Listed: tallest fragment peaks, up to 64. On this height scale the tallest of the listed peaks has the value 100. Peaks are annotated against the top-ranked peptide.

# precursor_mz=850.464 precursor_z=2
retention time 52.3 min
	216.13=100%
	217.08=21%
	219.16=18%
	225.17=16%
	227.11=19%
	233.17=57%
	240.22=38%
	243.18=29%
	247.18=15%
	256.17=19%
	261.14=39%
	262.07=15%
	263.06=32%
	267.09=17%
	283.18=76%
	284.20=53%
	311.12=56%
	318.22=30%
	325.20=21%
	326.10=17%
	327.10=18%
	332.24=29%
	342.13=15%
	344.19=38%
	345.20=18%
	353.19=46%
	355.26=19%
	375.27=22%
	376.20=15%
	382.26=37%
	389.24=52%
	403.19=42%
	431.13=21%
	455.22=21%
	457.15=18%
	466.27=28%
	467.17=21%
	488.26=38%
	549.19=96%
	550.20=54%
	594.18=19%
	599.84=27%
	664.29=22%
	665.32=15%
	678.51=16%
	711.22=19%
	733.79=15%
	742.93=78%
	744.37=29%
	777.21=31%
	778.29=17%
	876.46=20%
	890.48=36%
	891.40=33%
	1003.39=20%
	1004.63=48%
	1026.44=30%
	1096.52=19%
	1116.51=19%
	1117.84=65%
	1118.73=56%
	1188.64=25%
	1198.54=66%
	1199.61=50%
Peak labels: 225.17 y2-H2O+, 243.18 y2+, 256.17 a3+, 342.13 y3+, 431.13 b4+, 455.22 y4+, 599.84 y11++, 711.22 y7+, 744.37 b7-H2O+, 890.48 b8+, 1198.54 y11+, 1199.61 y11+ iso1
Putative peptide: LAVFAPYQVNAALVSH [fairly confident, 90%]
Modifications: none; Calculated mass: 1698.9093 Da; Intensity explained: 16%; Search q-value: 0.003; Source protein: Ornithine carbamoyltransferase (argF, P18186); Protein positions: 245-260; Neutral mass: 1698.913 Da; Termini: one end was not made by the enzyme; Residues the ladder does not order: L1-F4, P6-Q8, N10-A12, S15-H16

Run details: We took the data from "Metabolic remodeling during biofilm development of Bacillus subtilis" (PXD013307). Organism(s): Bacillus subtilis subsp. subtilis NCIB 3610 = ATCC 6051 = DSM 10. Sample details: strain: NCIB 3610; material: pellicle biofilm cells; time: 32 h. Cleavage enzyme: trypsin. Ion dissociation was performed by HCD. Fragments were measured at unit resolution, so match them within 0.5 m/z.